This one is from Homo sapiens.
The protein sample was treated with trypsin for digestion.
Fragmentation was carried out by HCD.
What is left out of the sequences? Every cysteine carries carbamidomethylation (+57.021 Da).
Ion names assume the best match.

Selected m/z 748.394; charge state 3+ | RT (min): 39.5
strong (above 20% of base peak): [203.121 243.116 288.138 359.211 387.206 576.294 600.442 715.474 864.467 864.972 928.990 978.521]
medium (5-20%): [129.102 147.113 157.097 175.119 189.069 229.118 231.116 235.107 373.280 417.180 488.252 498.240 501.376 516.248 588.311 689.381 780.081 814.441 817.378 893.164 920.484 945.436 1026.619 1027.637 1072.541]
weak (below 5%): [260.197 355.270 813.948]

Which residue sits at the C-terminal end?
The residue is lysine (K).

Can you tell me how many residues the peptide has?
Residues: 20.

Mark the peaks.
a2 at 129.102; y1 at 147.113; b2 at 157.097; int. GM at 189.069; int. MV-28 at 203.121; int. VE at 229.118; int. MV at 231.116; y2 at 260.197; b3 at 288.138; y3-18 at 355.270; a4 at 359.211; y3 at 373.280; b4 at 387.206; int. GMVE at 417.180; a5 at 488.252; b5-18 at 498.240; y4 at 501.376; b5 at 516.248; y5 at 600.442; y6 at 715.474; y14^2 at 813.948; y15^2 at 864.467; y15^2 M+1 at 864.972; y16^2 at 928.990; y17^2 at 978.521; y9 at 1026.619

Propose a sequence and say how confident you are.
1) VGMVETNSQDRPVDDVKIIK (secure, 99%)

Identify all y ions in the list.
y1, y2, y3, y4, y5, y6, y9, y14, y15, y16 and y17.